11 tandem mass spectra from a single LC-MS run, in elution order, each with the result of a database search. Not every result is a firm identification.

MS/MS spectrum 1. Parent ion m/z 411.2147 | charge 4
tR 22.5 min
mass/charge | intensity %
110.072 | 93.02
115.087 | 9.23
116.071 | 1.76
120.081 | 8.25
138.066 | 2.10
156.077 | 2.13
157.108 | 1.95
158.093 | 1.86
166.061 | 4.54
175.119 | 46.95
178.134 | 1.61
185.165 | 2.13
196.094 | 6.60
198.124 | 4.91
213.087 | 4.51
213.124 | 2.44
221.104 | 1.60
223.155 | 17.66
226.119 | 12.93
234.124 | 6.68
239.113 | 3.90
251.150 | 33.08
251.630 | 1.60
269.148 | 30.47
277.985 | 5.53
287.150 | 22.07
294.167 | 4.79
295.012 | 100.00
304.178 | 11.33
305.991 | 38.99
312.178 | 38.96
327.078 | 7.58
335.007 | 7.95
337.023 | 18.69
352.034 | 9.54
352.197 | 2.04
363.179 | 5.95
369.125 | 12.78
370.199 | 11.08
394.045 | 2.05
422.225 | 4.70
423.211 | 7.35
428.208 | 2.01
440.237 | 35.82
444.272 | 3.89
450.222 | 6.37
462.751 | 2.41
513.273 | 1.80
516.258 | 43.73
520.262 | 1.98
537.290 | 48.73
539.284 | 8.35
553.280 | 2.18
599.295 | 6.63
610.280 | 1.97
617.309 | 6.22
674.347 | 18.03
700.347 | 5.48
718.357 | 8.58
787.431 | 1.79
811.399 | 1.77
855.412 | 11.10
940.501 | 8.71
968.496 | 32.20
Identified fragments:
110.07  immonium H
120.08  immonium F
157.11  y1-H2O
158.09  y1-NH3
175.12  y1
198.12  internal-PQ-CO
213.09  internal-PD
221.10  internal-TH-H2O
223.16  internal-HL-CO
226.12  internal-PQ
239.11  internal-TH
251.15  internal-HL
269.15  y4^2
287.15  b2-NH3
294.17  y2-H2O
304.18  b2
312.18  y2
352.20  internal-THL
363.18  internal-HPQ
422.23  y3-H2O
423.21  y3-NH3
428.21  b7^2
440.24  y3
462.75  y7^2
513.27  y8^2
516.26  b4
520.26  y4-NH3
537.29  y4
553.28  b9^2
599.30  b5-H2O
617.31  b5
674.35  y5
700.35  b6-H2O
718.36  b6
787.43  y6
855.41  b7
940.50  a8
968.50  b8
Candidates, best first:
  FRPDTTHLHPQHR, near certain
Theoretical neutral mass: 1640.8284 Da; Precursor mass error: +0.8 ppm; Matched intensity: 68%; Taxon: Homo sapiens

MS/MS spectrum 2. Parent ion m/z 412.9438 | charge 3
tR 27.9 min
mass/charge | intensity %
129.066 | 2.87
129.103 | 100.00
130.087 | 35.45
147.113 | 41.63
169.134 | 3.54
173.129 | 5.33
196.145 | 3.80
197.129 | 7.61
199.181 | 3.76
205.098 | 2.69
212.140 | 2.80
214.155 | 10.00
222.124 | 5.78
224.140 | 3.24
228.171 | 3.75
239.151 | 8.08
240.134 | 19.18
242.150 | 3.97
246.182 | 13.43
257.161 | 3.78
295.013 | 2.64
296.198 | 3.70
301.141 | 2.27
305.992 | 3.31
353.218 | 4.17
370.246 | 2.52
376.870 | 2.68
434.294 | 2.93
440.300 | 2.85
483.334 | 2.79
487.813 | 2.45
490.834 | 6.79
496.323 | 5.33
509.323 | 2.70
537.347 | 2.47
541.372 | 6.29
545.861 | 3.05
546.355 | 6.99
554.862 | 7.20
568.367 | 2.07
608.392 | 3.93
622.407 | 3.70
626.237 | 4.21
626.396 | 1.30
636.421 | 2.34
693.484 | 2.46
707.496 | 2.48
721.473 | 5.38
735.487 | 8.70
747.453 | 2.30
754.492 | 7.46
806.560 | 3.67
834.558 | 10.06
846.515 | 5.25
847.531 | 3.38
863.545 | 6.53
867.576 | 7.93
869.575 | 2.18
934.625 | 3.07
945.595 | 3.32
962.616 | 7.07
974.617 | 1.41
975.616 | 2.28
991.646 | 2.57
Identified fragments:
129.10  y1-H2O
130.09  y1-NH3
147.11  y1
169.13  internal-PV-CO
173.13  y3^2
197.13  internal-PV
214.16  internal-QI-CO
228.17  y2-H2O
239.15  b2-H2O
240.13  b2-NH3
242.15  internal-QI
246.18  y2
257.16  b2
296.20  internal-PVV
353.22  b3-NH3
370.25  b3
434.29  y8^2
440.30  internal-IIGR
483.33  b4
487.81  b9-NH3^2
490.83  y9^2
496.32  b9^2
537.35  b10-NH3^2
541.37  y5
545.86  b10^2
546.36  y10-NH3^2
554.86  y10^2
754.49  y7
867.58  y8
974.62  b9-NH3
991.65  b9
Candidates, best first:
  KQIIGRPVVVK, near certain
Theoretical neutral mass: 1235.8078 Da; Precursor mass error: +1.4 ppm; Matched intensity: 73%; Taxon: Homo sapiens

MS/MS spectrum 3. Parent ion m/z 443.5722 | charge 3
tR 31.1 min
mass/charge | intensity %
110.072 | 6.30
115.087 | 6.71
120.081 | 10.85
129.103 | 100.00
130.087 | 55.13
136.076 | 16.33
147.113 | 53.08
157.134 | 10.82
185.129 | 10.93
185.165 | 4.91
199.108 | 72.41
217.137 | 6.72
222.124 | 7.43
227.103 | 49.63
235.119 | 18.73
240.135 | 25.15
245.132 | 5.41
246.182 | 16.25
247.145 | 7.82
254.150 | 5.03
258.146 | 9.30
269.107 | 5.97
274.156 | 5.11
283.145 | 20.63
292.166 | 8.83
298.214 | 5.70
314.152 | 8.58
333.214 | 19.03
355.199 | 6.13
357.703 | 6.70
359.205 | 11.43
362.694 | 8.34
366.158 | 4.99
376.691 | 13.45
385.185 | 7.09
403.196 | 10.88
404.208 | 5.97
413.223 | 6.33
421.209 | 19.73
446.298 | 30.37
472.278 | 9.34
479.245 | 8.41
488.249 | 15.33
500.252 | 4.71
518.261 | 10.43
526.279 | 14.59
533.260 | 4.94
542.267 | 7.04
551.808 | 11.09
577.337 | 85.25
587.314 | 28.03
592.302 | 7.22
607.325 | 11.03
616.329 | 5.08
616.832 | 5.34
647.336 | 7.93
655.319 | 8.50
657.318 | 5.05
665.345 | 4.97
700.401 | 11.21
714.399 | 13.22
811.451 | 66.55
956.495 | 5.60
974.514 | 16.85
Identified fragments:
110.07  immonium H
129.10  y1-H2O
130.09  y1-NH3
136.08  immonium Y
147.11  y1
199.11  a2
217.14  internal-ML-CO
227.10  b2
235.12  internal-PH
240.14  internal-EK-H2O
245.13  internal-ML
246.18  y2
258.15  internal-EK
269.11  internal-HM
292.17  internal-KY
333.21  y3
355.20  b3
357.70  y6^2
366.16  internal-PHM
376.69  b6^2
403.20  internal-EKY-H2O
421.21  internal-EKY
446.30  y4
479.25  y8-NH3^2
500.25  b4-H2O
518.26  b4
526.28  internal-KYPH
533.26  b9-H2O^2
542.27  b9^2
551.81  y9^2
577.34  y5
607.33  y10-H2O^2
616.33  y10^2
616.83  y10^2+i
665.35  internal-PHMLSV
714.40  y6
811.45  y7
956.50  y8-H2O
974.51  y8
Candidates, best first:
  PEKYPHMLSVK, near certain
Theoretical neutral mass: 1327.6958 Da; Precursor mass error: -0.8 ppm; Matched intensity: 78%; Taxon: Homo sapiens

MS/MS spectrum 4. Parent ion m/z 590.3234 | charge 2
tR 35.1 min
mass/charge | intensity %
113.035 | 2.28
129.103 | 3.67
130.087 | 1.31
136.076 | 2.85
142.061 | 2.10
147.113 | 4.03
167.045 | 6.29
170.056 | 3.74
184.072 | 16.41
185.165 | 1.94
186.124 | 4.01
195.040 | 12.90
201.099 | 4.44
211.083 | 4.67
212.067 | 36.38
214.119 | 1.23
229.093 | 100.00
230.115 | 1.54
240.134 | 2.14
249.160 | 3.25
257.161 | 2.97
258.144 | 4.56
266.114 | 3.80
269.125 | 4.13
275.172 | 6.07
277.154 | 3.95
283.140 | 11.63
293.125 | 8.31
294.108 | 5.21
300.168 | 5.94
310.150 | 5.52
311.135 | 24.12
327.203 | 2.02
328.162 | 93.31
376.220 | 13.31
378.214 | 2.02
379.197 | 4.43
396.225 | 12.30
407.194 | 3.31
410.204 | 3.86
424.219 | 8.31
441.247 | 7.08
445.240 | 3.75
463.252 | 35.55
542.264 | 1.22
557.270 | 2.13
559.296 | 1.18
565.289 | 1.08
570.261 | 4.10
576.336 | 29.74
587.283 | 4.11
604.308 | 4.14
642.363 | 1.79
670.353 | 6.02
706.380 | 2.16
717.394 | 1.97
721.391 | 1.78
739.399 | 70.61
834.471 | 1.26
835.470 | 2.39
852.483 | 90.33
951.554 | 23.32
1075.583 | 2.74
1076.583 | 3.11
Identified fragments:
129.10  y1-H2O
130.09  y1-NH3
136.08  immonium Y
147.11  y1
186.12  internal-NV-CO
201.10  a2
211.08  b2-H2O
212.07  b2-NH3
214.12  internal-NV
229.09  b2
230.12  internal-TQ
249.16  internal-LY-CO
257.16  y2-H2O
258.14  y2-NH3
275.17  y2
277.15  internal-LY
300.17  a3
310.15  b3-H2O
311.14  b3-NH3
327.20  internal-NVL
328.16  b3
376.22  y3
424.22  b4-NH3
441.25  b4
445.24  y4-H2O
463.25  y4
576.34  y5
587.28  b5-NH3
604.31  b5
717.39  b6
721.39  y6-H2O
739.40  y6
834.47  y7-H2O
852.48  y7
951.55  y8
Candidates, best first:
  NNVLYISTQK, near certain
Theoretical neutral mass: 1178.6295 Da; Precursor mass error: +2.3 ppm; Matched intensity: 82%; Taxon: Homo sapiens

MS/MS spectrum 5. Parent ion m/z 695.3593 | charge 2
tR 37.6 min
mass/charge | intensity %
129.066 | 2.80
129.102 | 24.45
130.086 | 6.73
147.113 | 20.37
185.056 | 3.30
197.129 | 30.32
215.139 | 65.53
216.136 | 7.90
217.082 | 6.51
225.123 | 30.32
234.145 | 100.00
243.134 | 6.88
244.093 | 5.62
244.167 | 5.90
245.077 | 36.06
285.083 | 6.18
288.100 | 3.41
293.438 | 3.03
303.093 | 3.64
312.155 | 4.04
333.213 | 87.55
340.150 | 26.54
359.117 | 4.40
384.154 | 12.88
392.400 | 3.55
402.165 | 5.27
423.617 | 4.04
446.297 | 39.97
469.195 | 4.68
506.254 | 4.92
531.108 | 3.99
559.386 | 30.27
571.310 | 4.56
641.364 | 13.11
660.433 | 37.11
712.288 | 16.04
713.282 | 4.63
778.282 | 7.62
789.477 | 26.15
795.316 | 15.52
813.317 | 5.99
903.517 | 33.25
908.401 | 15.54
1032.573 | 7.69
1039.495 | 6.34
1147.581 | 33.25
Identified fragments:
129.10  y1-H2O
130.09  y1-NH3
147.11  y1
215.14  a2
216.14  y2-H2O
217.08  internal-DE-CO
225.12  b2-H2O
234.15  y2
243.13  b2
244.09  internal-EN
245.08  internal-DE
333.21  y3
340.15  b3-H2O
359.12  internal-DEN
446.30  y4
469.20  b4-H2O
559.39  y5
660.43  y6
712.29  b6-H2O
789.48  y7
813.32  b7-H2O
903.52  y8
1032.57  y9
1039.50  b9-H2O
1147.58  y10
Candidates, best first:
  ELDENETLIVSK, near certain
Theoretical neutral mass: 1388.7035 Da; Precursor mass error: +0.4 ppm; Matched intensity: 81%; Taxon: Homo sapiens

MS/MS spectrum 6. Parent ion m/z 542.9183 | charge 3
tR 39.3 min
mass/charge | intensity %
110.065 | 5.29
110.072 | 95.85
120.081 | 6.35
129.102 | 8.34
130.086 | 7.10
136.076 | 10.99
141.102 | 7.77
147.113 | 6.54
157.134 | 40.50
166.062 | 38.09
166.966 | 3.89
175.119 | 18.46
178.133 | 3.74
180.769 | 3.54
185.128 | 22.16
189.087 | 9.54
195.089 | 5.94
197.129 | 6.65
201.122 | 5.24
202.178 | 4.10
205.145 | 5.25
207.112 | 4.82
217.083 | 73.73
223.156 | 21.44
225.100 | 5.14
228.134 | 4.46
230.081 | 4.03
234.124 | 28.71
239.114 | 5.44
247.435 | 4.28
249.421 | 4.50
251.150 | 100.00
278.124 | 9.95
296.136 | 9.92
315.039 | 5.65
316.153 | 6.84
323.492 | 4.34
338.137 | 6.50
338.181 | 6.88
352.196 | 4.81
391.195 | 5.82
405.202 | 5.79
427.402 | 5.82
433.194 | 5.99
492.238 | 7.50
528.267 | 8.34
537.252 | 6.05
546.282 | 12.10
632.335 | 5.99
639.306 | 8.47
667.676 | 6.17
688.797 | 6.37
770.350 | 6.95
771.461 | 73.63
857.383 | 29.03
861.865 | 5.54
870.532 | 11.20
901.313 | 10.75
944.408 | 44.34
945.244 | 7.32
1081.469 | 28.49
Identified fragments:
110.07  immonium H
120.08  immonium F
175.12  y1
195.09  internal-GH
223.16  a2
225.10  internal-HS
239.11  internal-HT
251.15  b2
278.12  internal-HTG-H2O
296.14  internal-HTG
352.20  b3
433.19  internal-HTGH
492.24  y3
528.27  b5-H2O
537.25  precursor-NH3^3
546.28  b5
639.31  y4
688.80  y11^2
770.35  y5
857.38  y6
944.41  y7
1081.47  y8
Candidates, best first:
  IHTGHHSSMFWMR, near certain
Theoretical neutral mass: 1625.7344 Da; Precursor mass error: -0.8 ppm; Matched intensity: 48%; Taxon: Homo sapiens

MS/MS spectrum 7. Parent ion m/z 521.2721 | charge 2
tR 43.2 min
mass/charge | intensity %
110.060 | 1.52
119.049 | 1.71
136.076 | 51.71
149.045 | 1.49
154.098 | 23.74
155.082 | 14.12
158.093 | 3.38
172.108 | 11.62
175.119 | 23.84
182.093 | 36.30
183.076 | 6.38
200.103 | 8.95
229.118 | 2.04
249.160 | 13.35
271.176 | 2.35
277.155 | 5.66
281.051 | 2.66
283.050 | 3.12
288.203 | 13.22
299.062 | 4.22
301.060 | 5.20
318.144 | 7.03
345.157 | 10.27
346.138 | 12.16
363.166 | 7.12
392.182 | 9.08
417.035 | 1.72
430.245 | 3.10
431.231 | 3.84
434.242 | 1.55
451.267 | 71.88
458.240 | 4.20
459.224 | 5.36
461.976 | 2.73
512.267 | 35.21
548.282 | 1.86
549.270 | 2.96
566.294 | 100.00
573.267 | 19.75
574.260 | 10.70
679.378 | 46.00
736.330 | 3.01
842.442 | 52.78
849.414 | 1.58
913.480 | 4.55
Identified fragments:
136.08  immonium Y
158.09  y1-NH3
172.11  a2
175.12  y1
182.09  b2-H2O
183.08  b2-NH3
200.10  b2
229.12  internal-LD
249.16  internal-YL-CO
271.18  y2-NH3
277.16  internal-YL
288.20  y2
345.16  b3-H2O
346.14  b3-NH3
363.17  b3
392.18  internal-YLD
434.24  y3-NH3
451.27  y3
458.24  b4-H2O
459.22  b4-NH3
512.27  precursor-H2O^2
548.28  y4-H2O
549.27  y4-NH3
566.29  y4
573.27  b5-H2O
679.38  y5
736.33  b6-H2O
842.44  y6
849.41  b7-H2O
913.48  y7
Candidates, best first:
  QAYLDYLR, near certain
Theoretical neutral mass: 1040.5291 Da; Precursor mass error: +0.5 ppm; Matched intensity: 87%; Taxon: Homo sapiens

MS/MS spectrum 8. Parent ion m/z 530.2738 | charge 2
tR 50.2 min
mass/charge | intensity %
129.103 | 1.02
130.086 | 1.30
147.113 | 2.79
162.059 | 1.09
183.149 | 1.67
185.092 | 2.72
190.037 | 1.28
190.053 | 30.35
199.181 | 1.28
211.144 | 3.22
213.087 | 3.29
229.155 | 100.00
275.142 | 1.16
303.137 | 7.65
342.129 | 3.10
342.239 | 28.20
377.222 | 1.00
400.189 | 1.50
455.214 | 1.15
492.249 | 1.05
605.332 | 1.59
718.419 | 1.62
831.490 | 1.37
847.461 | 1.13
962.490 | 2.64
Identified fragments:
129.10  y1-H2O
130.09  y1-NH3
147.11  y1
185.09  a2
213.09  b2
229.16  y2-NH3
342.13  b3
377.22  y3
455.21  b4
492.25  y4
605.33  y5
718.42  y6
847.46  y7
962.49  y8
Candidates, best first:
  PDEIIDMVK, near certain
Theoretical neutral mass: 1058.5318 Da; Precursor mass error: +1.2 ppm; Matched intensity: 61%; Taxon: Homo sapiens

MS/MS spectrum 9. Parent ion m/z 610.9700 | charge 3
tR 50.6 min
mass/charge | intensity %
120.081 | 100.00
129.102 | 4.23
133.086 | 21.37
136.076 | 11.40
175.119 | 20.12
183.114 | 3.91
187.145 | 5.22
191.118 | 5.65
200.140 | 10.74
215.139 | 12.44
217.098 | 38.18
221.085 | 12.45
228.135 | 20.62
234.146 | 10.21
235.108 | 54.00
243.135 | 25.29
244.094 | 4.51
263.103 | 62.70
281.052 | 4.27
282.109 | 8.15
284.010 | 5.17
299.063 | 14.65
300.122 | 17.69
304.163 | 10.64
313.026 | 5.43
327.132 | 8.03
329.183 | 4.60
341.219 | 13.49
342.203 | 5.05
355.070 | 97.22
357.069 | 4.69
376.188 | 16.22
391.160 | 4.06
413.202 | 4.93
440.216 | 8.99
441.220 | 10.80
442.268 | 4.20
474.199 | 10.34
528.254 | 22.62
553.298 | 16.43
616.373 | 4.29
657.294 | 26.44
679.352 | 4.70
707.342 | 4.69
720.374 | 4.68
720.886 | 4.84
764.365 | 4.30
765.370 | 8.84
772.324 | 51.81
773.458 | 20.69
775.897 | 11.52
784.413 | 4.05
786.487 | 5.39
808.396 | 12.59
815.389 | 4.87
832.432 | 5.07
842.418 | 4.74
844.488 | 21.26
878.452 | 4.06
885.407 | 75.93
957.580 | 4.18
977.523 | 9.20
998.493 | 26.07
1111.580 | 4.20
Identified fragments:
120.08  immonium F
175.12  y1
187.15  internal-TI-CO
200.14  internal-IN-CO
215.14  internal-TI
228.14  internal-IN
235.11  a2
244.09  internal-DQ
263.10  b2
304.16  y2
329.18  internal-TIN
341.22  internal-INL
342.20  internal-ILD
391.16  b3
441.22  y3
442.27  internal-TINL
474.20  b4-H2O
528.25  y4
657.29  y5
720.37  y12^2
772.32  y6
775.90  y13-NH3^2
784.41  y13^2
815.39  b7-NH3
832.43  b7
885.41  y7
998.49  y8
1111.58  y9
Candidates, best first:
  FDQTINLILDESHER at M+1, very likely
  FDQTIN[+0.9840]LILDESHER, long shot
A deamidated peptide is hard to tell from a heavier isotope of the unmodified one.
Theoretical neutral mass: 1828.8955 Da; Matched intensity: 56%; Taxon: Homo sapiens

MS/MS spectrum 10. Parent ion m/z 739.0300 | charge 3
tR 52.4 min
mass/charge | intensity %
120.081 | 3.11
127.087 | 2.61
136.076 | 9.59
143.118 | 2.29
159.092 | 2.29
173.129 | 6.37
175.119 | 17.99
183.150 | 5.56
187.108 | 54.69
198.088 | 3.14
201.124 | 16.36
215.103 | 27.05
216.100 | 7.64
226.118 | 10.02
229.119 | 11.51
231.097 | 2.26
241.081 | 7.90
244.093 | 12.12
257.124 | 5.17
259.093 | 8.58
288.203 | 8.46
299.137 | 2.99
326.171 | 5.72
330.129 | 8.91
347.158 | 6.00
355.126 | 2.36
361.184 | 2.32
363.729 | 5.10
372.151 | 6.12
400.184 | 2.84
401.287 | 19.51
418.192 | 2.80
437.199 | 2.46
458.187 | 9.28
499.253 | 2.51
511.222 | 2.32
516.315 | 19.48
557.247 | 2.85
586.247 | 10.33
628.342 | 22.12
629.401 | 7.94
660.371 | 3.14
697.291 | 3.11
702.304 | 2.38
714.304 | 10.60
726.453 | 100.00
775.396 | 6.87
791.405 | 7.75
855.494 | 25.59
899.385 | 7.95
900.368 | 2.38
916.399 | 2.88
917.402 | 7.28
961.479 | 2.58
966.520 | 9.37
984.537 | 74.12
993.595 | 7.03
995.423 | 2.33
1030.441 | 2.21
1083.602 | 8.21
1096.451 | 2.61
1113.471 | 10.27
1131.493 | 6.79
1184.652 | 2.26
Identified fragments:
173.13  internal-TV-CO
175.12  y1
187.11  a2
198.09  internal-TN-H2O
201.12  internal-TV
215.10  b2
216.10  internal-TN
229.12  internal-VE
231.10  internal-EE-CO
241.08  internal-EE-H2O
244.09  internal-DQ
257.12  internal-QQ
259.09  internal-EE
288.20  y2
326.17  internal-PLD
330.13  b3
363.73  y6^2
372.15  internal-DQQ
401.29  y3
418.19  internal-TTNT
458.19  b4
516.32  y4
586.25  b5
629.40  y5
714.30  b6
726.45  y6
855.49  y7
916.40  b8
917.40  b8+i
966.52  y8-H2O
984.54  y8
1030.44  b9
1083.60  y9
1113.47  b10-H2O
1131.49  b10
1184.65  y10
Candidates, best first:
  DVDQQQTTNTVEEPLDLIR at M+1, likely
  DVDQQQTTN[+0.9840]TVEEPLDLIR, long shot
Taxon: Homo sapiens

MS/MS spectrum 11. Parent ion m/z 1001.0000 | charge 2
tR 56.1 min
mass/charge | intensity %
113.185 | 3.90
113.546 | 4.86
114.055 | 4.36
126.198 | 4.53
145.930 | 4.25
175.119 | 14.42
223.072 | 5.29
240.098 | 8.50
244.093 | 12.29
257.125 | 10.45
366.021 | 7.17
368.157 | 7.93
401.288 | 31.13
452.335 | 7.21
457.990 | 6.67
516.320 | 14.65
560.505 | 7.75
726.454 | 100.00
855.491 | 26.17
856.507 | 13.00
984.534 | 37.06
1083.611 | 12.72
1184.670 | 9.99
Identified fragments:
175.12  y1
244.09  b2
257.13  internal-QQ
401.29  y3
516.32  y4
726.45  y6
855.49  y7
984.53  y8
1083.61  y9
1184.67  y10
Candidates, best first:
  DQQQTTNTVEEPLDLIR at M+1, very likely
Theoretical neutral mass: 1998.9858 Da; Matched intensity: 76%; Taxon: Homo sapiens

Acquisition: Taxonomy: Homo sapiens. Fragmentation mode: HCD.